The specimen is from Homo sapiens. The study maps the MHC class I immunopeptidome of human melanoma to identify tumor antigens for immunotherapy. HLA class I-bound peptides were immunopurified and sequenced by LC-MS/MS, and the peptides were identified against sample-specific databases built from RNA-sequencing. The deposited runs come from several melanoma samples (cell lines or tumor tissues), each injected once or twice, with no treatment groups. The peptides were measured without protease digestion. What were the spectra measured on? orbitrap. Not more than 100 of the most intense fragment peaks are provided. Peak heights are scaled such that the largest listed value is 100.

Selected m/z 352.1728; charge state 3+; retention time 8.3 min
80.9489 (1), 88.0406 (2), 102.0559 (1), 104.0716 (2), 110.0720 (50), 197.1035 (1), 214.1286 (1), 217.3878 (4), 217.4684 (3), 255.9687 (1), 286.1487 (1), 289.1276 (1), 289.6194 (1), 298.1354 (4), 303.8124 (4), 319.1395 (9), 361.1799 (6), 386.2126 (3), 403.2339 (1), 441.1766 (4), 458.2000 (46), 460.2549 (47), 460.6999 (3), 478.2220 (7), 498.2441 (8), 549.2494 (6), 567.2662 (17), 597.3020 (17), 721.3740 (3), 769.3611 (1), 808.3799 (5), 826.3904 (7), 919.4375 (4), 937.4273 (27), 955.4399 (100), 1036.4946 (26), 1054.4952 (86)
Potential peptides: {"REGDHGREV": "99%"}
Chemical formula: C41H67N17O16; Calculated monoisotopic mass: 1053.4952 Da; Precursor error: +1.3 ppm; Matched intensity: 42%; Backbone bonds with an ion: 6 of 8; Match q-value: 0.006; Protein: Receptor-type tyrosine-protein phosphatase S (PTPRS, Q13332); Position in protein: 561-569; Precursor neutral mass: 1053.497 Da
Fragment ions: 403.2339 = y3, 460.2549 = y4, 597.3020 = y5, 769.3611 = y7, 286.1487 = b2, 458.2000 = b4, 298.1354 = b5²⁺, 808.3799 = b7, 937.4273 = b8, 441.1766 = b4-NH3, 289.1276 = b5-H2O²⁺, 289.6194 = b5-NH3²⁺, 460.6999 = b8-NH3²⁺, 214.1286 = int. GR, 88.0406 = immonium D, 102.0559 = immonium E, 110.0720 = immonium H